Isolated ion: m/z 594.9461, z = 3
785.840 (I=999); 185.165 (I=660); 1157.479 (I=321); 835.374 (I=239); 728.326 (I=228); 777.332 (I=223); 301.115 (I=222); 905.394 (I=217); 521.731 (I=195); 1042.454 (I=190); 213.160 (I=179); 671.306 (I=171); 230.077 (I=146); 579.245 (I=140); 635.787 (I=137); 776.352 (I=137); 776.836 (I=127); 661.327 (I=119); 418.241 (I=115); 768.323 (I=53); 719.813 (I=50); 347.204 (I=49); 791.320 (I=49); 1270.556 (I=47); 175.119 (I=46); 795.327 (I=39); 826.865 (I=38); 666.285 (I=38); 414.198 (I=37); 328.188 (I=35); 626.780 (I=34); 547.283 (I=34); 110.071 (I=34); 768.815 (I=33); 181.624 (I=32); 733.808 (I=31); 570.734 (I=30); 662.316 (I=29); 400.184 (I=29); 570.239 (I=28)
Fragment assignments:
y1 +R	175.119
y3 +AT	347.204
y4 +A	418.241
y5 +E	547.283
y6 +N	661.327
y7 +D	776.352
y8 +E	905.394
y9 +H	1042.454
y9^2+	521.731
y10 +D	1157.479
y10^2+	579.245
y11 +I	1270.556
y11^2+	635.787
y12^2+ +A	671.306
y13^2+ +N	728.326
y14^2+ +D	785.840
y15^2+ +V	835.374
b2 +LV	213.160
b3 +D	328.188
y10-H2O^2+	570.239
y10-NH3^2+	570.734
y11-H2O^2+	626.780
y13-NH3^2+	719.813
y14-H2O^2+	776.836
y14-NH3^2+	777.332
y15-NH3^2+	826.865
a2	185.165
int(DN)	230.077
int(DNA)	301.115
int(VDNA)	400.184
int(DNAI)	414.198
H immonium	110.071
Match: LVDNAIDHEDNEAATR
Estimated probability: 99%
Formula: C72H115N23O30
Mass error: -0.9 ppm
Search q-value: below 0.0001

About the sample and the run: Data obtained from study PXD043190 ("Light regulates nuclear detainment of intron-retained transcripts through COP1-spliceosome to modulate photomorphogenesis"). The sample was taken from Arabidopsis thaliana. Conditions of this sample: genotype: DCS1 overexpression (YFP tag); treatment: immunoprecipitation bait DCS1 (YFP tag). Peptides were generated by digestion with trypsin. Fragment spectra were generated by HCD and measured on Orbitrap Fusion.